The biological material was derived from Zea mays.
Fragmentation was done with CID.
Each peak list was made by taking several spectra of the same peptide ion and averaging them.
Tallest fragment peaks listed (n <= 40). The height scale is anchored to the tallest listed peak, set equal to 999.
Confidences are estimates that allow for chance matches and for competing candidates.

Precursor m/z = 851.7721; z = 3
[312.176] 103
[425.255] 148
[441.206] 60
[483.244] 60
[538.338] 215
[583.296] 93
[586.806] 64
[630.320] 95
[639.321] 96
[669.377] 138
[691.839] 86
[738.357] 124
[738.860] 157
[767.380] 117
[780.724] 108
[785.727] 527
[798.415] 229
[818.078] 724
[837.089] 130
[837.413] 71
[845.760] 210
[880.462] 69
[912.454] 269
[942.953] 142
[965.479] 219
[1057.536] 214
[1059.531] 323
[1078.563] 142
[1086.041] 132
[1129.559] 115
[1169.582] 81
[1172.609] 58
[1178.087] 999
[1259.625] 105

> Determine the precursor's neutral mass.
Subtract 1.00728 from the m/z and multiply the result by 3: 2552.294 Da.

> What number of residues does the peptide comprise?
Residues: 23.

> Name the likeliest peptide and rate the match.
1. TPPSGPVSEIISESLFNEMLLHR (prob. 0.99)

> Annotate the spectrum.
- y2, 312.176
- y3, 425.255
- y4, 538.338
- y9(2+), 586.806
- y10(2+), 630.320
- y5, 669.377
- y12(2+), 738.357
- y12(2+) M+1, 738.860
- y21(3+), 785.727
- y6, 798.415
- y22(3+), 818.078
- prec-H2O(3+), 845.760
- y7, 912.454
- b10, 965.479
- y18(2+), 1057.536
- y8, 1059.531
- b11, 1078.563
- y19(2+), 1086.041
- y20(2+), 1129.559
- y21-NH3(2+), 1169.582
- y9, 1172.609
- y21(2+), 1178.087
- y10, 1259.625